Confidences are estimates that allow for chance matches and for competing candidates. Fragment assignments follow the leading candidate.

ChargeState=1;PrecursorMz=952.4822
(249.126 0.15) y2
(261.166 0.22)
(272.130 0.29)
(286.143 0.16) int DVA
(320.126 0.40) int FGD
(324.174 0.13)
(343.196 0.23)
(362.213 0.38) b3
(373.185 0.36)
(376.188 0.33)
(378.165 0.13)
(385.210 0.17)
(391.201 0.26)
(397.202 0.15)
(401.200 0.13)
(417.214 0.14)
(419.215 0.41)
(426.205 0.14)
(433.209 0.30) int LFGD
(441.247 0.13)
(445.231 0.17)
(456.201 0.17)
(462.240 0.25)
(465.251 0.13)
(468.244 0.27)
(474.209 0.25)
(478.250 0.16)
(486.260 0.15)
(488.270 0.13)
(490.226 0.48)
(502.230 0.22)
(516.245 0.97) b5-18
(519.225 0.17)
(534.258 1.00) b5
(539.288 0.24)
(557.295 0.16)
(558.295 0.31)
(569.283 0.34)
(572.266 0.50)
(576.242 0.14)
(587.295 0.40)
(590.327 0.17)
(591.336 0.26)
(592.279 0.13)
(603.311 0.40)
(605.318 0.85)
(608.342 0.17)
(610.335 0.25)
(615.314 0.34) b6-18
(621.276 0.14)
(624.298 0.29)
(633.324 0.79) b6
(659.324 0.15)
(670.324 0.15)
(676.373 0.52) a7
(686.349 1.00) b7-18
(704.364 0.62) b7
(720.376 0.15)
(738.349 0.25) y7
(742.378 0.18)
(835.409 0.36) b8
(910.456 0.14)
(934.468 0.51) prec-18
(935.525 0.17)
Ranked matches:
1. TLFGDVAMV (prob. 0.80)
2. TLFDGVAMV (prob. 0.15)
These differ by one swap of neighbours.
Neutral mass: 951.475 Da

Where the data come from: Sample: Homo sapiens. Experimental condition: material: pancreatic islets; clinical group: non-diabetic donor; treatment: none (untreated); extract: HLA class I-bound peptides (W6/32 immunoprecipitation). The workflow contained no protease digestion step. Acquired on timsTOF SCP.